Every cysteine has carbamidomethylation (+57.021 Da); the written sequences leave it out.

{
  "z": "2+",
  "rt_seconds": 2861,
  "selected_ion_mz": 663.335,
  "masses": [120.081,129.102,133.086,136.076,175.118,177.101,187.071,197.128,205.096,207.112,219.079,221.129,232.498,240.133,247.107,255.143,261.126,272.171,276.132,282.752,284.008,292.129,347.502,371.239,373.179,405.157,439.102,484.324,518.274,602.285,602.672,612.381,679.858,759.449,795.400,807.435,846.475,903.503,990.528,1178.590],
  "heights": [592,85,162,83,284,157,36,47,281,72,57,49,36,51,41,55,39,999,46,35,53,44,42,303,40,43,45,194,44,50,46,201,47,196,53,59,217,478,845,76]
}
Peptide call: FGMSGSFQLVPR
Certainty: 0.99
Other candidates: none
Modified residues: none
Monoisotopic mass: 1324.6598 Da
Matched intensity: 81%
Bonds covered: 11 of 11
Species: Homo sapiens
Neutral mass: 1324.655 Da
Peak labels: 175.118 y1 | 272.171 y2 | 371.239 y3 | 484.324 y4 | 612.381 y5 | 759.449 y6 | 846.475 y7 | 903.503 y8 | 990.528 y9 | 1178.590 y11 | 205.096 b2 | 255.143 y2-NH3 | 405.157 b4-H2O | 177.101 a2 | 197.128 internal VP | 219.079 internal MS | 276.132 internal FQ | 292.129 internal GSF | 120.081 Imm-F

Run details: The origin of the sample is Homo sapiens. The proteins had been digested by trypsin. Fragmentation type: HCD.